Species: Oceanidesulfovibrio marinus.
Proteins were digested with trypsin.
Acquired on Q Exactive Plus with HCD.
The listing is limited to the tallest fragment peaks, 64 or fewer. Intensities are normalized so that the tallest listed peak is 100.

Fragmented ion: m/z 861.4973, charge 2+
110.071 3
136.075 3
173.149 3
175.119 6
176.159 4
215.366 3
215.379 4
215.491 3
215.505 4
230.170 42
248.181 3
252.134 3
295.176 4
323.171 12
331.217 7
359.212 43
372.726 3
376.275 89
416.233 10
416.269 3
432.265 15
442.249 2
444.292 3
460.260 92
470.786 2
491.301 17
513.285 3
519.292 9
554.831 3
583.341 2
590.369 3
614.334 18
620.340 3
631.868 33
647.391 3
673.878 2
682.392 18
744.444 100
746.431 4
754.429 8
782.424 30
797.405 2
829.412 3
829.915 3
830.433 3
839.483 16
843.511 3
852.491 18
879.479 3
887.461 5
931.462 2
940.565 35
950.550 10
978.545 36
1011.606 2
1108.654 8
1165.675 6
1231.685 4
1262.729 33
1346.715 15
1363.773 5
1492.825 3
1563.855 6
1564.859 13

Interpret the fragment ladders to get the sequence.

The precursor at m/z 861.4973 with charge 2+ has a neutral mass of 1720.980 Da.

The y-ion series, read from the C-terminus, with a start of 19.018 (water plus a proton):
y1 376.275: +357.257 = K(+229.16)
y2 491.301: +115.026 = D
y3 590.369: +99.068 = V
y4 647.391: +57.022 = G
y5 744.444: +97.053 = P
y6 843.511: +99.067 = V
y7 940.565: +97.054 = P
y8 1011.606: +71.041 = A
y9 1108.654: +97.048 = P
y10 1165.675: +57.021 = G
y11 1262.729: +97.054 = P
y12 1363.773: +101.044 = T
Last y ion to whole peptide (MH+): 358.21 = E with the terminal +229.16

b series, reading in from the N-terminus, initial value a proton (1.007):
b1 359.212: +358.205 = E with the terminal +229.16
b2 460.260: +101.048 = T
b4 614.334: +154.074 = tentatively G + P, order unknown
b6 782.424: +168.090 = tentatively A + P, order unknown
b7 879.479: +97.055 = P
b8 978.545: +99.066 = V
b? 1231.685: +253.140 = tentatively P + R, order unknown
b? 1346.715: +115.030 = D
End of the b ladder to MH+ - H2O: 357.26 = K(+229.16)

The peptide in the match is (tmt)-ETPGPAPVPGVDK(tmt), at 1720.977 Da by calculation.

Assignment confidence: very strong, 99%
Fragment ions: y1 +K(tmt) 376.275 | y2 +D 491.301 | y3 +V 590.369 | y4 +G 647.391 | y5 +P 744.444 | y6 +V 843.511 | y7 +P 940.565 | y7^2 470.786 | y8 +A 1011.606 | y9 +P 1108.654 | y9^2 554.831 | y10 +G 1165.675 | y10^2 583.341 | y11 +P 1262.729 | y11^2 631.868 | y12 +T 1363.773 | y12^2 682.392 | b1 +(tmt)-E 359.212 | b2 +T 460.260 | b4 +PG 614.334 | b6 +PA 782.424 | b7 +P 879.479 | b8 +V 978.545 | b11 +PGV 1231.685 | b12 +D 1346.715 | y12-NH3^2 673.878 | b2-H2O 442.249 | a1 331.217 | a2 432.265 | a6 754.429 | a8 950.550 | p-H2O^2 852.491 | int(PGP) 252.134 | int(PGPA) 323.171 | int(PGPAPV) 519.292 | intact tag 230.170